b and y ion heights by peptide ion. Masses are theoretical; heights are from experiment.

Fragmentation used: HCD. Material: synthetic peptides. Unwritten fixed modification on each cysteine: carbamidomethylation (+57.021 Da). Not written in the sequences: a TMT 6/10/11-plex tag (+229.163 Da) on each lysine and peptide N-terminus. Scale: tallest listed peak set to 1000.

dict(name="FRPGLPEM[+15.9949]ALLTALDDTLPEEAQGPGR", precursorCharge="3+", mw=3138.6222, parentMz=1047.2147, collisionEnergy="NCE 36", mz=np.array([175.12,329.19,377.24,386.21,400.75,449.28,470.73,513.80,527.27,533.34,585.31,587.32,622.84,679.38,714.35,735.92,786.44,800.50,821.96,843.40,878.51,936.02,940.45,993.53,1026.59,1044.06,1053.53,1100.60,1154.58,1173.63,1244.67,1269.61,1357.75,1384.63,1470.83,1497.72,1568.76,1669.80,1782.89]), relInt=np.array([30,50,20,110,10,10,90,80,10,50,170,130,270,410,140,250,190,80,110,70,30,60,1000,120,80,40,150,20,220,10,30,190,40,220,20,130,80,90,20]), assignment=["y1","y3","b1","y4","b5^2+","b6^2+","y9^2+","b7^2+","y10^2+","b2","y6","b8^2+","b9^2+","b10^2+","y7","b11^2+","b12^2+","b5","b13^2+","y8","b14^2+","b15^2+","y9","b16^2+","b7","b17^2+","y10","b18^2+","y11","b8","b9","y12","b10","y13","b11","y14","y15","y16","y17"])